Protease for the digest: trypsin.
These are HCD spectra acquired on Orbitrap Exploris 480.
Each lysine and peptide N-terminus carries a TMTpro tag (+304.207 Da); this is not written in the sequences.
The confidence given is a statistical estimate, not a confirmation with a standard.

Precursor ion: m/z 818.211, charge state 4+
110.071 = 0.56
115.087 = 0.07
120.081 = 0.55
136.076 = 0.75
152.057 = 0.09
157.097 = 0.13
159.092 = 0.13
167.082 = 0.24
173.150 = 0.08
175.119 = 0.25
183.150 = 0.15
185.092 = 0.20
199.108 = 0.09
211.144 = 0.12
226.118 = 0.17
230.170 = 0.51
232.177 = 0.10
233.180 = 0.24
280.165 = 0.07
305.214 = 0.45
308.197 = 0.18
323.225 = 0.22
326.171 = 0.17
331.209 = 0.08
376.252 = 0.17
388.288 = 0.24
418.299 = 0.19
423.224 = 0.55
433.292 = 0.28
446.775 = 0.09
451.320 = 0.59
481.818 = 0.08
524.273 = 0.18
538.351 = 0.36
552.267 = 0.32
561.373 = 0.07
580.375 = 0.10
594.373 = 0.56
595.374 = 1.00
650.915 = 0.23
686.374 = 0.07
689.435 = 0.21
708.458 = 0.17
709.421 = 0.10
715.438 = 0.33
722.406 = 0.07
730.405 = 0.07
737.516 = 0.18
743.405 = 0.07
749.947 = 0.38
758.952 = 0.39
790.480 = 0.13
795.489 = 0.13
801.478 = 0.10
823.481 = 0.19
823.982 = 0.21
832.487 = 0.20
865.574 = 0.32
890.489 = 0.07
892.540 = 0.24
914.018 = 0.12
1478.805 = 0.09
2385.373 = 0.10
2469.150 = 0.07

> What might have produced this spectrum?
KQPPQIESFYPPLDEPSIGSK (99%)

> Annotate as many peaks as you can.
120.08 -> immonium F; 136.08 -> immonium Y; 157.10 -> internal-PS-CO; 167.08 -> internal-PS-H2O; 183.15 -> internal-PL-CO; 185.09 -> internal-PS; 211.14 -> internal-PL; 226.12 -> internal-QP; 305.21 -> cleaved tag; 308.20 -> internal-PPL; 326.17 -> internal-PLD; 423.22 -> internal-PPLD; 433.29 -> b2^2+; 446.78 -> y6^2+; 451.32 -> y1; 481.82 -> b3^2+; 538.35 -> y2; 552.27 -> internal-PPLDE; 594.37 -> b5^2+; 595.37 -> y3; 650.92 -> b6^2+; 708.46 -> y4; 715.44 -> b7^2+; 722.41 -> y11^2+; 737.52 -> b1; 749.95 -> b8-H2O^2+; 758.95 -> b8^2+; 795.49 -> y5; 823.48 -> b9-H2O^2+; 823.98 -> b9-H2O^2+ 13C; 832.49 -> b9^2+; 865.57 -> b2; 892.54 -> y6; 914.02 -> b10^2+

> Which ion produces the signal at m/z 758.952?
That's b8^2+ at m/z 758.952, in other words the first 8 residues (KQPPQIES), charge 2+.

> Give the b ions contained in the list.
b1, b2, b3, b5, b6, b7, b8, b9 and b10.

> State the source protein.
Nibrin (NBN, O60934), residues 188 to 208.

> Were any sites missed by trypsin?
1 (after K1).